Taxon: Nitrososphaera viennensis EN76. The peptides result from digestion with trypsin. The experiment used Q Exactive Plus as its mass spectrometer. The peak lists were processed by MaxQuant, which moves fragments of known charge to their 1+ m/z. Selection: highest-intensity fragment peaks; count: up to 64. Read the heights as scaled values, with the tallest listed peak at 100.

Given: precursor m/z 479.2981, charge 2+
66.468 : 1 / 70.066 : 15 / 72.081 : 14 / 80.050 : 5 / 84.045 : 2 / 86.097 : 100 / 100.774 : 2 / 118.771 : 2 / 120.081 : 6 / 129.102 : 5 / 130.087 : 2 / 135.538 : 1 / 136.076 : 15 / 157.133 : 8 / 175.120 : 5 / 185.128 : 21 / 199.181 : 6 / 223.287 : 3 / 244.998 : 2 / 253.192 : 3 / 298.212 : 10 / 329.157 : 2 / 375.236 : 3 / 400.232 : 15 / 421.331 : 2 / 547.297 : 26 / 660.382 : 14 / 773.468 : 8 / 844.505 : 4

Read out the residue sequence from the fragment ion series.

With a charge of 2+, the precursor at m/z 479.2981 amounts to 956.582 Da as a neutral molecule.

For the y series, read from the C-terminus and start from water plus a proton (19.018):
y1 175.120: +156.102 = R
y? 400.232: +225.112 = a mass that would fit P + Q
y? 547.297: +147.065 = F
y? 660.382: +113.085 = L/I
y? 773.468: +113.086 = L/I
y? 844.505: +71.037 = A
What is left from the last y ion to MH+: 113.08 = L/I

b-ion series, N-terminus onward, starting at 1.007 (a proton):
b2 185.128: +184.121 = a mass that would fit A + L/I
b3 298.212: +113.084 = L/I

That gives LALLF<225.112>R; these steps do not settle the rest. Each L may be isoleucine.

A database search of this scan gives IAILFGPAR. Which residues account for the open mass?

225.112: GPA, 225.111 by calculation
Total: 956.581 Da calculated, 956.582 Da from the precursor.

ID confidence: 99%
Fragment annotation: 175.12 y1; 400.23 y4; 547.30 y5; 660.38 y6; 773.47 y7; 844.51 y8; 185.13 b2; 298.21 b3; 157.13 a2; 70.07 imm. P; 86.10 imm. L/I; 120.08 imm. F